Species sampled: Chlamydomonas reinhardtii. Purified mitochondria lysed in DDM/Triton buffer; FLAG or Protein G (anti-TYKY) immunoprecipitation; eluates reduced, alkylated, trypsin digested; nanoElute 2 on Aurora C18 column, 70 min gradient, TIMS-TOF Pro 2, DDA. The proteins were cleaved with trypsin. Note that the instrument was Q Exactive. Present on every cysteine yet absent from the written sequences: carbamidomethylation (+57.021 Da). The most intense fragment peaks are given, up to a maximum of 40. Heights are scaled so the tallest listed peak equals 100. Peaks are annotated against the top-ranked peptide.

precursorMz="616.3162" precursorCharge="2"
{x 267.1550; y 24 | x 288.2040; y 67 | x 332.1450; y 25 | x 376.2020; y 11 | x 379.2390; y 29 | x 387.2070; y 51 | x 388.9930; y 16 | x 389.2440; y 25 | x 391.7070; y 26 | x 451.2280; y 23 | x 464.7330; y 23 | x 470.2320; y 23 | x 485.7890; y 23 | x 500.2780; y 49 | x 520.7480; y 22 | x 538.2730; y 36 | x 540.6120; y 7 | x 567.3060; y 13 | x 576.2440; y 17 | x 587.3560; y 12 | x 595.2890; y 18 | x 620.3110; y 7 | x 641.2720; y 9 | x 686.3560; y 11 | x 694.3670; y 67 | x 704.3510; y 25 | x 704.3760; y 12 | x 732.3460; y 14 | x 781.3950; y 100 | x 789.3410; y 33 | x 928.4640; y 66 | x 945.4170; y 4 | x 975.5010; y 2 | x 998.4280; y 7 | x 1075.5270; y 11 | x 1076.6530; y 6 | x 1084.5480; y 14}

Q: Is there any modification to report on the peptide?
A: Nope.

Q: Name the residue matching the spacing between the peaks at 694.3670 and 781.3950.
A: gap=87.0280; residue=serine (S); residue mass=87.0320

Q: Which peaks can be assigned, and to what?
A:
288.2040 → y2+
500.2780 → y4+
694.3670 → y6+
781.3950 → y7+
928.4640 → y8+
464.7330 → y8++
1075.5270 → y9+
451.2280 → b4+
538.2730 → b5+
595.2890 → b6+
732.3460 → b7+
620.3110 → y5-NH3+
704.3510 → a7+

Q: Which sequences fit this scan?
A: GVFFSGHPDLR (99%)